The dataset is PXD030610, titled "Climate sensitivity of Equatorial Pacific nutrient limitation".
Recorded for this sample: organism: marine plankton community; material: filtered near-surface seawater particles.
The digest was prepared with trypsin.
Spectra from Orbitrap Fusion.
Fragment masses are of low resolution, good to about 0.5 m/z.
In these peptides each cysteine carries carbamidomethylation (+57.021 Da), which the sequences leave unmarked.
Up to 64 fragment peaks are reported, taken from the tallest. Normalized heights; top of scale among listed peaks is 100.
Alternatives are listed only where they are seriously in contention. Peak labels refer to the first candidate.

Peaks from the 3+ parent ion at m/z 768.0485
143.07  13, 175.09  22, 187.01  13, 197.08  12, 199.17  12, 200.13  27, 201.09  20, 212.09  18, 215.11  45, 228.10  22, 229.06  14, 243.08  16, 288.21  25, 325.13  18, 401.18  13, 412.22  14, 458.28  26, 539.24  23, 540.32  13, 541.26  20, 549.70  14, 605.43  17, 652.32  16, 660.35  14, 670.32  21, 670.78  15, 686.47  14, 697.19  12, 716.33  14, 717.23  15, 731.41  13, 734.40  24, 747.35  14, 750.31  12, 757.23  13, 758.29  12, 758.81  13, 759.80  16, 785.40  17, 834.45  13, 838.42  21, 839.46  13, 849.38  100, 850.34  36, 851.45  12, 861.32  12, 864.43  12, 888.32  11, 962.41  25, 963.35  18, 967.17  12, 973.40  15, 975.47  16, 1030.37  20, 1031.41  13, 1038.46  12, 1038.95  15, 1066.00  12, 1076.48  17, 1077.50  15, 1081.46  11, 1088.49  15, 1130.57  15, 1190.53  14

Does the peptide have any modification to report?
Yes: oxidation on M16.

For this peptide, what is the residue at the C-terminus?
R (arginine).

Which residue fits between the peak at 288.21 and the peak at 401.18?
They sit 112.97 apart, and that matches leucine or isoleucine (L/I) (residue mass 113.08).

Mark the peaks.
| m/z | ion |
|---|---|
| 175.09 | y1+ |
| 288.21 | y2+ |
| 401.18 | y3+ |
| 458.28 | y4+ |
| 734.40 | y6+ |
| 849.38 | y7+ |
| 962.41 | y8+ |
| 1076.48 | y9+ |
| 1190.53 | y10+ |
| 652.32 | y11++ |
| 1030.37 | y18++ |
| 243.08 | b2+ |
| 670.78 | b12++ |
| 716.33 | y6-H2O+ |
| 215.11 | a2+ |
| 539.24 | a5+ or y9++ |
| 850.34 | y7+ isotope |
| 963.35 | y8+ isotope |

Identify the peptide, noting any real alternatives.
EIPNISEESLNNLDEM[Oxidation]GIIR - firm, 99%